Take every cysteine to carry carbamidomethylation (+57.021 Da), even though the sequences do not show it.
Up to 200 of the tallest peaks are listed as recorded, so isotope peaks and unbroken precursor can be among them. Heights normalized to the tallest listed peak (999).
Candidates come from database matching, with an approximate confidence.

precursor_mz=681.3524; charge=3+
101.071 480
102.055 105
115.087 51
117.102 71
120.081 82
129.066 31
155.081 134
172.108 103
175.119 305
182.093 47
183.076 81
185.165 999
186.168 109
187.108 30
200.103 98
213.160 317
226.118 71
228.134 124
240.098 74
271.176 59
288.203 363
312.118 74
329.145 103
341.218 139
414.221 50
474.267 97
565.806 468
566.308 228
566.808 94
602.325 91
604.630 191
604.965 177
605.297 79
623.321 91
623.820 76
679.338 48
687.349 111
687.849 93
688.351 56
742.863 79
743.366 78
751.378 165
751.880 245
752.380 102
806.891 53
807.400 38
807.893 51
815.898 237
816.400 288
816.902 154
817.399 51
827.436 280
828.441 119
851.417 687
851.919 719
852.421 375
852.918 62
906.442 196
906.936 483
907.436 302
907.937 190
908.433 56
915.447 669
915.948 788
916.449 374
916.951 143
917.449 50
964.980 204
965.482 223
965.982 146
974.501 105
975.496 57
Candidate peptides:
1) IVQAEQQDRFPQQGELR, 99%
Modifications: none
Calculated monoisotopic mass: 2041.0341 Da
Error: +0.6 ppm
Explained intensity: 91%
Bond coverage: 14 of 16
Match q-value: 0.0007
Source protein: Phycobiliprotein ApcE (apcE, P28035)
Protein positions: 25-41
Organism: Synechococcus sp.
Precursor neutral mass: 2041.035 Da
Cleavage: one end was not made by the enzyme
Annotated peaks:
- Q immonium, 101.071
- E immonium, 102.055
- F immonium, 120.081
- internal QA-CO, 172.108
- y1, 175.119
- a2, 185.165
- a2 M+1, 186.168
- internal QA, 200.103
- b2, 213.160
- internal PQ, 226.118
- internal VQ, 228.134
- y2-NH3, 271.176
- y2, 288.203
- internal QAE, 329.145
- b3, 341.218
- y7^2, 414.221
- y4, 474.267
- y9^2, 565.806
- y9^2 M+1, 566.308
- y9^2 M+2, 566.808
- y5, 602.325
- y10^2, 623.321
- y10^2 M+1, 623.820
- y11^2, 687.349
- y11^2 M+1, 687.849
- y11^2 M+2, 688.351
- y12-NH3^2, 742.863
- y12-NH3^2 M+1, 743.366
- y12^2, 751.378
- y12^2 M+1, 751.880
- y12^2 M+2, 752.380
- y13-H2O^2, 806.891
- y13^2, 815.898
- y13^2 M+1, 816.400
- y13^2 M+2, 816.902
- y13^2 M+3, 817.399
- y7, 827.436
- y7 M+1, 828.441
- y14^2, 851.417
- y14^2 M+1, 851.919
- y14^2 M+2, 852.421
- y14^2 M+3, 852.918
- y15-H2O^2, 906.442
- y15-NH3^2, 906.936
- y15-NH3^2 M+1, 907.436
- y15-NH3^2 M+2, 907.937
- y15-NH3^2 M+3, 908.433
- y15^2, 915.447
- y15^2 M+1, 915.948
- y15^2 M+2, 916.449
- y15^2 M+3, 916.951
- y16^2, 964.980
- y16^2 M+1, 965.482
- y16^2 M+2, 965.982
- y8, 974.501
- y8 M+1, 975.496

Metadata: The analysed material came from Synechococcus elongatus PCC 7942 = FACHB-805. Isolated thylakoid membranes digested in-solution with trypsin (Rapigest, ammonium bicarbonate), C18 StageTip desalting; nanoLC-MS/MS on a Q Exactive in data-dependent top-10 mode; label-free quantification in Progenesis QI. Experimental condition: strain: PCC 7942; material: isolated thylakoid membranes; genotype: wild type; medium: BG11; treatment: growth light (40 µmol photons m-2 s-1); time: 14 days. The digest was prepared with trypsin. Spectrometer: Q Exactive.